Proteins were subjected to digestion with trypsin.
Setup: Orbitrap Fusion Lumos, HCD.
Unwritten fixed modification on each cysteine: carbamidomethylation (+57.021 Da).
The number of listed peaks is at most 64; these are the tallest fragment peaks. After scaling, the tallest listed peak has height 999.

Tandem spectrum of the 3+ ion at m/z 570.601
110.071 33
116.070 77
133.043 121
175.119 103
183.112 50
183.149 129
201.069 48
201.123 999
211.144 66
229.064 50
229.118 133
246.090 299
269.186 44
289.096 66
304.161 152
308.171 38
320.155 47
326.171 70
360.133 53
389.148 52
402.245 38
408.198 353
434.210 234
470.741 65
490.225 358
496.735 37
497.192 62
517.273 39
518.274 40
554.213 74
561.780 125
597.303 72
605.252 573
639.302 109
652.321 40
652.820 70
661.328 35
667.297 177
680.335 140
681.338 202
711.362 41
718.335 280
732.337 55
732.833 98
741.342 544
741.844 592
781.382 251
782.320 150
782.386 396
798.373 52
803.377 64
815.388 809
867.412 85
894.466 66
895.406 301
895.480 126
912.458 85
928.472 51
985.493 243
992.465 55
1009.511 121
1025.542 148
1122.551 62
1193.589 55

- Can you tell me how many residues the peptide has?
  Number of residues: 15.

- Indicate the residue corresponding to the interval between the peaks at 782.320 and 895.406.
  The gap equals 113.086 and corresponds to leucine or isoleucine (L/I), which has a residue mass of 113.084.

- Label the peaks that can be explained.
  imm H (110.071); imm C(cam) (133.043); y1 (175.119); int. LP-CO (183.149); a2 (201.123); int. LP (211.144); b2 (229.118); int. CQ (289.096); y2 (304.161); int. HGL (308.171); int. PLD (326.171); int. CQA (360.133); b3 (389.148); y7^2 (408.198); y4 (490.225); b9^2 (496.735); int. CQAH (497.192); y10^2 (561.780); y11^2 (597.303); y5 (605.252); b12^2 (639.302); y12-H2O^2 (652.321); y12-NH3^2 (652.820); y12^2 (661.328); y6 (718.335); y13-H2O^2 (732.337); y13-NH3^2 (732.833); y13^2 (741.342); y13^2+i (741.844); b7 (782.320); y7 (815.388); a8 (867.412); b8 (895.406); y8 (928.472); y9 (985.493); b9 (992.465); y10 (1122.551); y11 (1193.589)

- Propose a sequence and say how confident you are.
  DLCQAHGLPLDGEER (very strong, 99%)

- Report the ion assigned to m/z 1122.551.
  m/z 1122.551 is labelled y10, which refers to the last 10 residues (HGLPLDGEER), charge 1+.

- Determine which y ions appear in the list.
  y1, y2, y4, y5, y6, y7, y8, y9, y10, y11, y12 and y13.